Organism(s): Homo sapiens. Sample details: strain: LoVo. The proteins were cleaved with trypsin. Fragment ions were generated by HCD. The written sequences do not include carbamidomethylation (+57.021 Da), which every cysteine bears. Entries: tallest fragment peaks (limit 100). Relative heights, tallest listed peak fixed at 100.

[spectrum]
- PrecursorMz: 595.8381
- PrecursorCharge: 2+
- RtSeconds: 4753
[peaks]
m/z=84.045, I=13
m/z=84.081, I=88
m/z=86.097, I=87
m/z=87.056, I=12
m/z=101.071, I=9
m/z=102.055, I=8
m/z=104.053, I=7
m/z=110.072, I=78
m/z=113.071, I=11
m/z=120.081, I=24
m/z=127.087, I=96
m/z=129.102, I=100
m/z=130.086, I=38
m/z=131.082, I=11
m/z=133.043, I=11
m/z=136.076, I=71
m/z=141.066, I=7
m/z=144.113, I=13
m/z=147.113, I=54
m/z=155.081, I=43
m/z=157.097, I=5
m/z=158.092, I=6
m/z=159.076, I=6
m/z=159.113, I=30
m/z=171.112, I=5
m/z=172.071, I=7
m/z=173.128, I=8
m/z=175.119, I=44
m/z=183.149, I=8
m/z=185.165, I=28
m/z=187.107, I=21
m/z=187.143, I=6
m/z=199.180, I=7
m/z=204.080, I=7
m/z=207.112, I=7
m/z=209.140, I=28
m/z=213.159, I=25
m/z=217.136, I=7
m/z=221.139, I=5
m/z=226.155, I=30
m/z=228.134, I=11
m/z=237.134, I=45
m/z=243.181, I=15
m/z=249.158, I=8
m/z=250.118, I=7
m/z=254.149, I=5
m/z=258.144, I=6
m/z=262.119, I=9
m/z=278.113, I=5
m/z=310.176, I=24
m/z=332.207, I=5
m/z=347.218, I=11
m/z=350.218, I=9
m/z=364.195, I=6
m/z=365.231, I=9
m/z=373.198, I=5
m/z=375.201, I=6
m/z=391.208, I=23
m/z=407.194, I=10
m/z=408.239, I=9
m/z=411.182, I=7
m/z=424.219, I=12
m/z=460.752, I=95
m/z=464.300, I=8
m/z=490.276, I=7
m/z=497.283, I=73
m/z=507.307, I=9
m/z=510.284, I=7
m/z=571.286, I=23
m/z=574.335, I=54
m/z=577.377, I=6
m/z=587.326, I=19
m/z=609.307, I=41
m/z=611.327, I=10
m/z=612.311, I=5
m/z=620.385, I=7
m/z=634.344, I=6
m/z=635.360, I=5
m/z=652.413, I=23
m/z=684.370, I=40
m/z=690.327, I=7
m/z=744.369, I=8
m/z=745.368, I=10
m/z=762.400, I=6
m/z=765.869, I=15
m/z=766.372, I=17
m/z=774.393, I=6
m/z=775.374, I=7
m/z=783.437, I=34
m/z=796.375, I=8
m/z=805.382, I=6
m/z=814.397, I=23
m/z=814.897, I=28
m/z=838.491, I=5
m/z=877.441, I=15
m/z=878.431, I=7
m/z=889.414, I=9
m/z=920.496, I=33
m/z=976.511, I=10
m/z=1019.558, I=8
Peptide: [Carbamyl]-KVHVIFNYK
Certainty: secure
Also possible: n/a
PTMs: carbamylation on the N-terminus; Formula: C57H87N15O13; Order not shown by the fragments: none
Matched peaks: y1 = 147.113, y2 = 310.176, y3 = 424.219, y4 = 571.286, y5 = 684.370, y6 = 783.437, y7 = 920.496, y7²⁺ = 460.752, y8 = 1019.558, y8²⁺ = 510.284, b3 = 408.239, b4 = 507.307, b5 = 620.385, y1-H2O = 129.102, y1-NH3 = 130.086, y3-NH3 = 407.194, b2-NH3 = 254.149, b3-NH3 = 391.208, b4-NH3 = 490.276, a1 = 144.113, a2 = 243.181, precursor-NH3²⁺ = 587.326, internal HVI = 350.218, internal IFN = 375.201, internal HVIF = 497.283, K-NH3 immonium = 84.081, L/I immonium = 86.097, N immonium = 87.056, H immonium = 110.072, F immonium = 120.081, Y immonium = 136.076